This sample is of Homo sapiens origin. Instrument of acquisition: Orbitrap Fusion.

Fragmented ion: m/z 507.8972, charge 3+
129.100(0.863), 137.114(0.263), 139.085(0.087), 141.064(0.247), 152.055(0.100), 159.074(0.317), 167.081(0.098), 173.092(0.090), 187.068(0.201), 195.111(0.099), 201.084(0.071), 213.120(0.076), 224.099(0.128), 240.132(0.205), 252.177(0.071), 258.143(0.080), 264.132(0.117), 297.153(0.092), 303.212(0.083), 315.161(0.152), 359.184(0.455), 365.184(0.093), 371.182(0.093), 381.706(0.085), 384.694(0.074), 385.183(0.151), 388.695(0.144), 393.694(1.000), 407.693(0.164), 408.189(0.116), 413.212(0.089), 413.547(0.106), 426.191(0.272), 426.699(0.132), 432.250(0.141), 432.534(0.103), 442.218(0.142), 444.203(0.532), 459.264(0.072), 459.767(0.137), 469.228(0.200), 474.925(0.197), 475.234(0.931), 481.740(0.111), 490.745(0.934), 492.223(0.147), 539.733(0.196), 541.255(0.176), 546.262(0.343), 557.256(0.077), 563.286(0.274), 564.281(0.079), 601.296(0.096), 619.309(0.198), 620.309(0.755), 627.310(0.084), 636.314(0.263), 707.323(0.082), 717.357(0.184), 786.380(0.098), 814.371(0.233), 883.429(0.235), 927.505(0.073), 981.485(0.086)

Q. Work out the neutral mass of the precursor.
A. A neutral mass of 1520.670 Da follows from (m/z − 1.00728) × 3.

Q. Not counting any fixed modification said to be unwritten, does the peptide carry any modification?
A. Yes; phosphorylation on S7.

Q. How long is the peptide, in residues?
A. 13 residues long.

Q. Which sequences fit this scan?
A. GEKEPPS[+79.9663]PGMERK
How sure: 0.99

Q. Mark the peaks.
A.
y7-H3PO4 2+ 393.694
y9-H3PO4 2+ 490.745
precursor-H3PO4 3+ 475.234
y1-H2O 129.100
y5 620.309
b4 444.203
y6 2+ 359.184
y4-NH3 546.262
a2 159.074
y4 563.286
b4-H2O 426.191
y8-H3PO4 883.429
EK-H2O internal 240.132
b2 187.068
y11-H3PO4 2+ 619.309
y9 2+ 539.733
y6 717.357
b5 541.255
b3 315.161
y8-H3PO4 2+ 442.218
y3 432.250
PP internal 195.111
y7-H3PO4 786.380
b3-H2O 297.153
y2 303.212
b7-H3PO4 707.323
EK internal 258.143
y4 13C 564.281

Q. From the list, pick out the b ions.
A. b2, b3, b4 and b5.

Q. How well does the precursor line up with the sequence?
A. Compared with the calculated m/z (507.8971), the error amounts to +0.2 ppm.